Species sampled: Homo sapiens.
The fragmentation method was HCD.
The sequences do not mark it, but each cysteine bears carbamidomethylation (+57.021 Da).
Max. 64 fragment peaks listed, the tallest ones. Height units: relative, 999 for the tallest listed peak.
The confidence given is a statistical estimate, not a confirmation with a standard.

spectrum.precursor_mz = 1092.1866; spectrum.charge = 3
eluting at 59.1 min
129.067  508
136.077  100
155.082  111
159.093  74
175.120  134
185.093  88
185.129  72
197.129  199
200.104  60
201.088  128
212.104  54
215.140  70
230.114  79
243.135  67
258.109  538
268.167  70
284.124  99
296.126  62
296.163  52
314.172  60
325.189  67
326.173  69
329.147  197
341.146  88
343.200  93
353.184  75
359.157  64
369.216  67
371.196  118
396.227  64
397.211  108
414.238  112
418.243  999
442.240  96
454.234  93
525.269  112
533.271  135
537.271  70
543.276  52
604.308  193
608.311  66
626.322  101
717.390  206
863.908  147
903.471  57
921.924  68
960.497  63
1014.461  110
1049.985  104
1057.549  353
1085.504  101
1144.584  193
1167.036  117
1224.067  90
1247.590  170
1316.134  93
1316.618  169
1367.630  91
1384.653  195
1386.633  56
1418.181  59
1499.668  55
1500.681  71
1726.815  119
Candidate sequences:
* AEIATTGQLYAAWDGGLDHCSPGWLADGSVR	90%
PTMs: only the fixed ones | Chemical formula: C143H212N40O47S | Calculated mass: 3273.5149 Da | Mass error: +7.0 ppm | Bonds covered: 12 of 30 | Protein match: Brevican core protein (BCAN, Q96GW7) | Residues: 282-312 | Organism: Homo sapiens | Measured neutral mass: 3273.538 Da | Stretches of unproven order: A1-E2, A4-G15, G16-C20, G28-V30
Labelled peaks:
129.067  508 <unknown>
136.077  100 <immonium Y>
155.082  111 <unknown>
159.093  74 <immonium W>
175.120  134 <y(1)>
185.093  88 <unknown>
185.129  72 <unknown>
197.129  199 <unknown>
200.104  60 <unknown>
201.088  128 <b(2)>
212.104  54 <unknown>
215.140  70 <unknown>
230.114  79 <unknown>
243.135  67 <unknown>
258.109  538 <unknown>
268.167  70 <unknown>
284.124  99 <unknown>
296.126  62 <unknown>
296.163  52 <b(3)-H2O>
314.172  60 <b(3)>
325.189  67 <unknown>
326.173  69 <unknown>
329.147  197 <unknown>
341.146  88 <unknown>
343.200  93 <unknown>
353.184  75 <unknown>
359.157  64 <int DGSV>
369.216  67 <unknown>
371.196  118 <unknown>
396.227  64 <unknown>
397.211  108 <unknown>
414.238  112 <unknown>
418.243  999 <y(4)>
442.240  96 <unknown>
454.234  93 <unknown>
525.269  112 <unknown>
533.271  135 <y(5)>
537.271  70 <unknown>
543.276  52 <unknown>
604.308  193 <y(6)>
608.311  66 <unknown>
626.322  101 <b(7)-H2O>
717.390  206 <y(7)>
863.908  147 <y(16) 2+>
903.471  57 <y(8)>
921.924  68 <unknown>
960.497  63 <y(9)>
1014.461  110 <unknown>
1049.985  104 <unknown>
1057.549  353 <y(10)>
1085.504  101 <unknown>
1144.584  193 <y(11)>
1167.036  117 <unknown>
1224.067  90 <unknown>
1247.590  170 <unknown>
1316.134  93 <unknown>
1316.618  169 <unknown>
1367.630  91 <unknown>
1384.653  195 <unknown>
1386.633  56 <y(26)-NH3 2+>
1418.181  59 <unknown>
1499.668  55 <unknown>
1500.681  71 <unknown>
1726.815  119 <y(16)>